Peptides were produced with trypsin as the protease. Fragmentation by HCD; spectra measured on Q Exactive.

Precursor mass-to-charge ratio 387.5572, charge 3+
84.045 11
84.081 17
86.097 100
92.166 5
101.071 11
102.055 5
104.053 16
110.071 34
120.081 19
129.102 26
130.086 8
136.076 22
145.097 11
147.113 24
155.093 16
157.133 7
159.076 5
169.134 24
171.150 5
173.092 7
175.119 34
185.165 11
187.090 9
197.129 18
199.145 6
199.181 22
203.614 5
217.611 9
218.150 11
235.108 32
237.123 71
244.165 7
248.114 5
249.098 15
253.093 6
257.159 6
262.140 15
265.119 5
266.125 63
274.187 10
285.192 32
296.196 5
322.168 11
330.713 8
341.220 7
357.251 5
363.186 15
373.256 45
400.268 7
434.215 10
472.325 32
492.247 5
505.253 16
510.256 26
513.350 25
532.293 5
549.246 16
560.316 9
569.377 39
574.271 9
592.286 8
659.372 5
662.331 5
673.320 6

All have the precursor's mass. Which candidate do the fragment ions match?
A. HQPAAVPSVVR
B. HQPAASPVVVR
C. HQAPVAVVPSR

Best fit: B

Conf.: 99%
Fragment ions: 266.125 b2; 373.256 y3; 569.377 y5; 110.071 imm. H; 175.119 y1; 285.192 y5++; 472.325 y4; 505.253 b5; 249.098 b2-NH3; 84.045 imm. Q-NH3; 101.071 imm. Q; 274.187 y2; 434.215 b4; 217.611 b4++; 574.271 b6-H2O; 592.286 b6; 257.159 y2-NH3; 296.196 internal-PVV; 248.114 b2-H2O